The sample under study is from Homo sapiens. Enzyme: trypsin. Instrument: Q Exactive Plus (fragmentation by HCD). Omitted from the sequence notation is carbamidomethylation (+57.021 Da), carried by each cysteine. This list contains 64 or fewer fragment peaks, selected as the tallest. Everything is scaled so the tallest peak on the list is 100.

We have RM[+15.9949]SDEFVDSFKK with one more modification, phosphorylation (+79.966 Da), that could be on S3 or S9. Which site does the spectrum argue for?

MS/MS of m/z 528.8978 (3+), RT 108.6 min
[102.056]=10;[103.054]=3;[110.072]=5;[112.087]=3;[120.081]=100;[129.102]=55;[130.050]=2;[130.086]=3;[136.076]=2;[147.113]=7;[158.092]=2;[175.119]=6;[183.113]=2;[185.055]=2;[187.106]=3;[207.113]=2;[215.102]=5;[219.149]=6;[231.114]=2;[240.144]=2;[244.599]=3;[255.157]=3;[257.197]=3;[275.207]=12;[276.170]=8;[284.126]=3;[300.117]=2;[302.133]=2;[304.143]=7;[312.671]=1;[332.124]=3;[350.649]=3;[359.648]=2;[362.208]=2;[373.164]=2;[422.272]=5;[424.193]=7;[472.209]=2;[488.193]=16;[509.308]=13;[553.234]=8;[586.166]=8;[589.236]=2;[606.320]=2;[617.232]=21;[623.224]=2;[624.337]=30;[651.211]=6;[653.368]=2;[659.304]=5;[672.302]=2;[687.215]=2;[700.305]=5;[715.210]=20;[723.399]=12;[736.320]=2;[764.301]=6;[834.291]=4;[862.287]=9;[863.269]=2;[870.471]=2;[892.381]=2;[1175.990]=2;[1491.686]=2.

S3 fits y4 at 509.308, y5 at 624.337 and b5 at 715.210; the alternative, S9, fails to. It is on S3, making the peptide RM[+15.9949]S[+79.9663]DEFVDSFKK.

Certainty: confident, 99%
Interpreted peaks: 147.113: y1, 275.207: y2, 422.272: y3, 509.308: y4, 255.157: y4++, 624.337: y5, 312.671: y5++, 723.399: y6, 362.208: y6++, 870.471: y7, 304.143: b2, 586.166: b4, 715.210: b5, 862.287: b6, 129.102: y1-H2O, 130.086: y1-NH3, 257.197: y2-H2O, 606.320: y5-H2O, 240.144: b2-CH4SO, 373.164: b3-H3PO4, 488.193: b4-H3PO4, 244.599: b4-H3PO4++, 617.232: b5-H3PO4, 651.211: b5-CH4SO, 764.301: b6-H3PO4, 687.215: a5, 187.106: internal VD-CO, 215.102: internal VD, 276.170: internal FK, 302.133: internal VDS, 102.056: imm(E), 112.087: imm(R-NH3), 120.081: imm(F)